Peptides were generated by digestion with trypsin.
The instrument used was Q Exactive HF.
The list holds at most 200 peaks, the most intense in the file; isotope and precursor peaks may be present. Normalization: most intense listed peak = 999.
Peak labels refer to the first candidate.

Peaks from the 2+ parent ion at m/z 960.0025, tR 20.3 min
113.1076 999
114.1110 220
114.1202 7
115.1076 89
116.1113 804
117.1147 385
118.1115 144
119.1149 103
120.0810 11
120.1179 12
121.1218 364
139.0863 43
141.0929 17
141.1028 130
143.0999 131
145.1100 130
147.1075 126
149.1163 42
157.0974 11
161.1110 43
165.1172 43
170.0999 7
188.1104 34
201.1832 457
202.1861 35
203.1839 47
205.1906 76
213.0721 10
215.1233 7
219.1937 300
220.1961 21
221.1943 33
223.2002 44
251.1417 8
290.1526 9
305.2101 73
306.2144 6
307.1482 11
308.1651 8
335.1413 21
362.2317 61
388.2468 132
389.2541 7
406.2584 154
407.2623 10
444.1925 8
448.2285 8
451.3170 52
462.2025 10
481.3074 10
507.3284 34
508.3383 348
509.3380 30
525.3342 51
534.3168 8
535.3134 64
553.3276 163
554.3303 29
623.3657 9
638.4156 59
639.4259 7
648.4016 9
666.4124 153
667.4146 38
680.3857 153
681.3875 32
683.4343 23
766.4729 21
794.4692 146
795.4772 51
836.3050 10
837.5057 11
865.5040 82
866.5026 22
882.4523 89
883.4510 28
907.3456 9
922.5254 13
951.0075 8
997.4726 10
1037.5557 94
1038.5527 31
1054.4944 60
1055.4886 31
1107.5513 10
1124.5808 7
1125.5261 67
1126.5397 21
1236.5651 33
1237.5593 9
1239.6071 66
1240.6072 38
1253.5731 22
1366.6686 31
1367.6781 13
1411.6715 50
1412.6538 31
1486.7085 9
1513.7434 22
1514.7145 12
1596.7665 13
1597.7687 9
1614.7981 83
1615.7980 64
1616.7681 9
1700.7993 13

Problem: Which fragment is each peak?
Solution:
y1	451.3170
y2	508.3383
y3	623.3657
y4	680.3857
y6	882.4523
y7	997.4726
y8	1054.4944
y9	1125.5261
y10	1253.5731
y11	1366.6686
y12	1513.7434
b1	406.2584
b2	553.3276
b3	666.4124
b4	794.4692
b5	865.5040
b6	922.5254
b7	1037.5557
b8	1124.5808
b9	1239.6071
b11	1411.6715
y10-NH3	1236.5651
b2-H2O	535.3134
b3-H2O	648.4016
b8-NH3	1107.5513
a2	525.3342
a3	638.4156
a4	766.4729
a5	837.5057
parent-H2O++	951.0075
cleaved tag	305.2101
tag reporter	113.1076
tag reporter	114.1110
tag reporter	114.1202
tag reporter	115.1076
tag reporter	116.1113
tag reporter	117.1147
tag reporter	118.1115
tag reporter	119.1149
tag reporter	120.1179
tag reporter	121.1218
cleaved tag isotope	306.2144
b1 isotope	407.2623
y2 isotope	509.3380
b2 isotope	554.3303
b3 isotope	667.4146
y4 isotope	681.3875
b4 isotope	795.4772
b5 isotope	866.5026
y6 isotope	883.4510
b7 isotope	1038.5527
y8 isotope	1055.4886
y10-NH3 isotope	1237.5593
b9 isotope	1240.6072
y11 isotope	1367.6781

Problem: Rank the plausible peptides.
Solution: {"(itraq8)-TFLQAGDSDGDGK(itraq8)": "99%"}